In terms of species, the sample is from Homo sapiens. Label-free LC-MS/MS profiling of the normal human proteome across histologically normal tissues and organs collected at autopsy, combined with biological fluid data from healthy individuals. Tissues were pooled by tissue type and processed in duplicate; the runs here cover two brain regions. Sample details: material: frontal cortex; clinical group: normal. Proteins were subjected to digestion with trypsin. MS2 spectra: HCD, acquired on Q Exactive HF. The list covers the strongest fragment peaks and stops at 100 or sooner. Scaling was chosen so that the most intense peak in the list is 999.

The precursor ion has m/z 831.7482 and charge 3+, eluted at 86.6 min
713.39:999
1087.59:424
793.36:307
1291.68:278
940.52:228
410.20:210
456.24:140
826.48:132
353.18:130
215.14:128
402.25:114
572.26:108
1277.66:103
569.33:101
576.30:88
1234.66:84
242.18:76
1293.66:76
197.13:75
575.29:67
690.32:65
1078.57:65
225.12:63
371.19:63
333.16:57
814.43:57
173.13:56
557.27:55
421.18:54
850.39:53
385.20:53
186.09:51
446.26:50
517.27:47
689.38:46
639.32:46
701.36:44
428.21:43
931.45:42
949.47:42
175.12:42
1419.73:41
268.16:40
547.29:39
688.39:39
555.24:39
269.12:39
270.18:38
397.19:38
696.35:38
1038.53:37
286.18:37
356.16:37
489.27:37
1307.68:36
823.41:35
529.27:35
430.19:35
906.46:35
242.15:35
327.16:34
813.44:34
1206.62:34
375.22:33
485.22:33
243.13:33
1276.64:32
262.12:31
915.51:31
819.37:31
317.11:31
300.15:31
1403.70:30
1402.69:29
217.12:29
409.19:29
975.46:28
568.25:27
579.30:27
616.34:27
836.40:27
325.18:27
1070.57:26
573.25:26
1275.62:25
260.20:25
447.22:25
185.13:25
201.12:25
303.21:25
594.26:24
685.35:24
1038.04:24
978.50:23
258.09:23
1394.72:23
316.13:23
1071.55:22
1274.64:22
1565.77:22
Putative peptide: [+57.0215]-VLDALFPC[+57.0215]VQGGTTAIPGAFGC[+57.0215]GK [40%]
Measured neutral mass: 2492.223 Da
Assignments:
242.18 → a2
270.18 → b2
385.20 → b3
397.19 → y8 2+
421.18 → y4
456.24 → b4
568.25 → y5
569.33 → b5
793.36 → y8
813.44 → b7
906.46 → y9
1275.62 → y14-H2O
1403.70 → y15-H2O